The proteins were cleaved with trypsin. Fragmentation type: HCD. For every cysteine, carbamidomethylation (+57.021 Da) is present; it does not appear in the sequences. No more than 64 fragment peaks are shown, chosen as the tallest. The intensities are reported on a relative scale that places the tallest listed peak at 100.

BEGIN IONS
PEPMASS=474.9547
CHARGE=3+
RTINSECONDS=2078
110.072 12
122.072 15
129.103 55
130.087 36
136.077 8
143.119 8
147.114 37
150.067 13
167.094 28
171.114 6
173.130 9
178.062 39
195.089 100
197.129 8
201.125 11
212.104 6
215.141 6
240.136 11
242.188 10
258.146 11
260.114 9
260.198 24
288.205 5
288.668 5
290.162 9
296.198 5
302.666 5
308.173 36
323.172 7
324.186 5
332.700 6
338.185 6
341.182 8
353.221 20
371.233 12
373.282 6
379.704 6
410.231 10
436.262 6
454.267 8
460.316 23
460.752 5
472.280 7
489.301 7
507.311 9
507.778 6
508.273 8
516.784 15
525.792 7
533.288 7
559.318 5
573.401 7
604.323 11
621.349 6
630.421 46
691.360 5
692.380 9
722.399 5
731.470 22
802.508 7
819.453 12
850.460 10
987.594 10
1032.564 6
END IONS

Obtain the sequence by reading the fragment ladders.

With m/z 474.9547 and charge 3+, the precursor has a neutral mass of 1421.842 Da.

The y ladder begins at 19.018 (water plus a proton) and is read from the C-terminus:
y1 147.114: +128.096 = K
y2 260.198: +113.084 = L/I
y3 373.282: +113.084 = L/I
y4 460.316: +87.034 = S
y5 573.401: +113.085 = L/I
y6 630.421: +57.020 = G
y7 731.470: +101.049 = T
y8 802.508: +71.038 = A
y10 987.594: +185.086 = tentatively A + N, or G + Q, order unknown
Interval from the last y ion to the full peptide (MH+): 435.26 = an unread stretch

b ladder from the N-terminus, baseline proton = 1.007:
b2 195.089: +194.082 = tentatively G + H, order unknown
b3 308.173: +113.084 = L/I
b5 507.311: +199.138 = tentatively A + K, order unknown
b6 621.349: +114.038 = N
b7 692.380: +71.031 = A
b9 850.460: +158.080 = tentatively A + S, or G + T, order unknown

Between the cleavages of b 308.173 and y 987.594, by the precursor mass: 128.09 = K
Between the cleavages of b 507.311 and y 987.594, by the precursor mass: 71.05 = A

What the steps support is <gap 194.082>LKANATGLSLLK; they leave the rest open. L stands for leucine or isoleucine, which have the same mass.

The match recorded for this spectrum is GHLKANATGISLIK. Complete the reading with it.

GH accounts for the 194.082 gap (calc. 194.080).
The peptide's calculated mass is 1421.835 Da.

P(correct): 99%
Annotated peaks: 110.072 [immonium H], 129.103 [y(1)-18], 130.087 [y(1)-17], 143.119 [int(GI-28)], 147.114 [y(1)], 167.094 [a(2)], 171.114 [int(GI)], 173.130 [int(IS-28)], 195.089 [b(2)], 201.125 [int(IS)], 240.136 [int(GIS-18)], 242.188 [y(2)-18], 258.146 [int(GIS)], 260.198 [y(2)], 290.162 [b(3)-18], 302.666 [b(6)-17^2], 308.173 [b(3)], 338.185 [b(7)-17^2], 371.233 [int(GISL)], 373.282 [y(3)], 460.316 [y(4)], 489.301 [b(5)-18], 507.311 [b(5)], 516.784 [b(11)-18^2], 525.792 [b(11)^2], 573.401 [y(5)], 604.323 [b(6)-17], 621.349 [b(6)], 630.421 [y(6)], 692.380 [b(7)], 731.470 [y(7)], 802.508 [y(8)], 850.460 [b(9)], 987.594 [y(10)], 1032.564 [b(11)-18]